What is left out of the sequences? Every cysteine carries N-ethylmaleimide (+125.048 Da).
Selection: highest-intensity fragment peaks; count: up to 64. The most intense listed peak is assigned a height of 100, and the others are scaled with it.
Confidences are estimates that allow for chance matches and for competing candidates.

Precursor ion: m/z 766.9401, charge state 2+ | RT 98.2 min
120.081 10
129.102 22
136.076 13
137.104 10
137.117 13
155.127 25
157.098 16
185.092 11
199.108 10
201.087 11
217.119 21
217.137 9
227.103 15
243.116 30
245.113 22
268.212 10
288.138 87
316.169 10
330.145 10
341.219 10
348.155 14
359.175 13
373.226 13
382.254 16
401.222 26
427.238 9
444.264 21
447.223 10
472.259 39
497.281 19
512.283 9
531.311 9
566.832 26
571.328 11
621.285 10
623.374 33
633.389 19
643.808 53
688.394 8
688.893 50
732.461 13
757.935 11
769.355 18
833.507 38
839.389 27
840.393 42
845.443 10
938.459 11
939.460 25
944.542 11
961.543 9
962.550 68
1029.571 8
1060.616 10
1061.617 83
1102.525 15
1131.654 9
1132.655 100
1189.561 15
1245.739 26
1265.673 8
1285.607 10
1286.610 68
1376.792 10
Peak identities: 155.127 y1 | 268.212 y2 | 382.254 y3 | 497.281 y4 | 633.389 y5 | 732.461 y6 | 833.507 y7 | 962.550 y8 | 1061.617 y9 | 531.311 y9^2+ | 1132.655 y10 | 566.832 y10^2+ | 1245.739 y11 | 623.374 y11^2+ | 1376.792 y12 | 688.893 y12^2+ | 157.098 b2 | 288.138 b3 | 401.222 b4 | 472.259 b5 | 571.328 b6 | 1265.673 b12 | 137.117 y1-18 | 944.542 y8-18 | 129.102 a2 | 373.226 a4 | 444.264 a5 | 757.935 precursor-18^2+ | 316.169 internal MLA
Call: GVMLAVETVK(+8)DNLK(+8) (very high)
Mods: a heavy SILAC label on K10 and a heavy SILAC label on K14 | Theoretical neutral mass: 1531.8615 Da | Intensity explained: 59% | Backbone bonds with an ion: 12 of 13 | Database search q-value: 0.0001 | Neutral mass: 1531.866 Da | Residues whose order the peaks leave open: G1-V2

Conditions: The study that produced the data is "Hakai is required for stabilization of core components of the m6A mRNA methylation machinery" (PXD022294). Sample from Drosophila melanogaster. Sample details: strain: S2R+; material: cells; silac mix: Hakai knockdown (heavy) vs lacZ control knockdown (light), forward. Protein cleavage by trypsin. The fragmentation method was HCD, and the measurements were made on Q Exactive Plus.